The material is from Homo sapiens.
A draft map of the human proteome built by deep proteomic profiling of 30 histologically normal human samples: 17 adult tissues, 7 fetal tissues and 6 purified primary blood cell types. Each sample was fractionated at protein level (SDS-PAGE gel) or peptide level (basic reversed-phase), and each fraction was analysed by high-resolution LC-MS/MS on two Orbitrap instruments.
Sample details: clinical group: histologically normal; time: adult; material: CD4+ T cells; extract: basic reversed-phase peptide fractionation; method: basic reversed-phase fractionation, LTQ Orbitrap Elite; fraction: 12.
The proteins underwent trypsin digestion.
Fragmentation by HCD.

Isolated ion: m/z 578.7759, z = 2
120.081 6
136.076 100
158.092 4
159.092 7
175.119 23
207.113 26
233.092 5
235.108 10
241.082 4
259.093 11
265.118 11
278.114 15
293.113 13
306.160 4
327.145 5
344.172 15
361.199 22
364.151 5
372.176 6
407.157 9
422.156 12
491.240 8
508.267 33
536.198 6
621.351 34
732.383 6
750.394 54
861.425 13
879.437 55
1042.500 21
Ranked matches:
  [Carbamyl]-AYEELFWR	99%
PTMs: carbamylation on the N-terminus | Error: +2.0 ppm | Matched intensity: 90% | Source protein: Inactive ubiquitin thioesterase OTULINL (OTULINL, Q9NUU6) | Stretches of unproven order: none
Marked peaks: 120.081 is imm F | 136.076 is imm Y | 158.092 is y1-NH3 | 159.092 is imm W | 175.119 is y1 | 241.082 is internal-EE-H2O | 259.093 is internal-EE | 265.118 is internal-YE-CO | 278.114 is b2 | 293.113 is internal-YE | 344.172 is y2-NH3 | 361.199 is y2 | 372.176 is internal-EEL | 407.157 is b3 | 422.156 is internal-YEE | 491.240 is y3-NH3 | 508.267 is y3 | 536.198 is b4 | 621.351 is y4 | 732.383 is y5-H2O | 750.394 is y5 | 861.425 is y6-H2O | 879.437 is y6 | 1042.500 is y7